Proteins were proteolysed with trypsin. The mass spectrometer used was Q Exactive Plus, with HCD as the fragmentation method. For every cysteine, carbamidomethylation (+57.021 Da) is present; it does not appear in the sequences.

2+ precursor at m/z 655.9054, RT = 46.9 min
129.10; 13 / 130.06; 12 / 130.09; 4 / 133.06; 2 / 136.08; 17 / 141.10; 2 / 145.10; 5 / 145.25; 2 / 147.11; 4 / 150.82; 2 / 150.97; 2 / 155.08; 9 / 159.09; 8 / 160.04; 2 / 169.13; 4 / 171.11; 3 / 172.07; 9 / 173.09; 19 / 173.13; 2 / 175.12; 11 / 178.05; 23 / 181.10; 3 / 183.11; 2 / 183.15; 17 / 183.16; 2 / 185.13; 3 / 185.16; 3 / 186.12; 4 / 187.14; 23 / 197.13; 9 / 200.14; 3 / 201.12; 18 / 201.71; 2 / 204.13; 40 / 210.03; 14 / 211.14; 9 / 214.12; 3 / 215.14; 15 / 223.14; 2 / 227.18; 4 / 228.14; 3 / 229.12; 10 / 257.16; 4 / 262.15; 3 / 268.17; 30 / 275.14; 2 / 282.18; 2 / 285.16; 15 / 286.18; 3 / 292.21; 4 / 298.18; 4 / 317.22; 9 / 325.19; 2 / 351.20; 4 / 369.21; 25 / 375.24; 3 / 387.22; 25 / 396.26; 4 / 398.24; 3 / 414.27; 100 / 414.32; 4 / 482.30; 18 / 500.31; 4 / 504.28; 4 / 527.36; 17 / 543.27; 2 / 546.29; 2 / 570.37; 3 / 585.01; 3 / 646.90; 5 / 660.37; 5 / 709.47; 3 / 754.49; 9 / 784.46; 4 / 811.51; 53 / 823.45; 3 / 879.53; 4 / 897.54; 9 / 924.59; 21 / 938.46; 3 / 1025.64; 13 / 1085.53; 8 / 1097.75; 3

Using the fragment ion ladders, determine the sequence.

A precursor at m/z 655.9054 with charge 2+ means a neutral mass of 1309.796 Da.

y-ion ladder, read starting at the C-terminus, from H2O plus a proton (19.018):
y1 147.11: +128.09 = K
y2 204.13: +57.02 = G
y3 317.22: +113.09 = L/I
y4 414.27: +97.05 = P
y5 527.36: +113.09 = L/I
y7 754.49: +227.13 = a gap (could be A + R, or L/I + N, or Q + V, in either order)
y8 811.51: +57.02 = G
y9 924.59: +113.08 = L/I
y10 1025.64: +101.05 = T
From the end of the y ladder to the whole peptide (MH+): 285.16 = a gap (could be E + R, or V + W, in either order)

With a proton (1.007) as the starting point, the b ladder from the N-terminus reads:
b2 173.09: +172.08 = a gap (could be A + T, in either order)
b3 286.18: +113.09 = L/I
b4 387.22: +101.04 = T
b5 500.31: +113.09 = L/I
b? 784.46: +284.15 = a gap (could be Q + R, in either order)
b? 897.54: +113.08 = L/I

From these steps alone: <172.08>LTLG<227.13>LPLGK. Leu and Ile weigh the same, so both are written L.

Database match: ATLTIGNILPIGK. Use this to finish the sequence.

172.08 = AT (calculated 172.085)
227.13 = NI (calculated 227.127)
Peptide mass: 1309.797 Da (calculated).

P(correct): 0.99
Ions assigned:
129.10: y1-H2O
130.09: y1-NH3
145.10: a2
147.11: y1
155.08: b2-H2O
171.11: int(IG)
172.07: int(GN)
173.09: b2
183.15: int(LP-CO)
186.12: y2-H2O
187.14: int(TL-CO)
197.13: int(TL-H2O)
200.14: int(NI-CO)
204.13: y2
211.14: int(LP)
215.14: int(TL)
227.18: int(IL)
228.14: int(NI)
268.17: b3-H2O
285.16: int(IGN)
286.18: b3
317.22: y3
369.21: b4-H2O
387.22: b4
396.26: y4-H2O
398.24: int(IGNI)
414.27: y4
482.30: b5-H2O
500.31: b5
527.36: y5
646.90: precursor-H2O^2+
754.49: y7
784.46: b8
811.51: y8
879.53: b9-H2O
897.54: b9
924.59: y9
1025.64: y10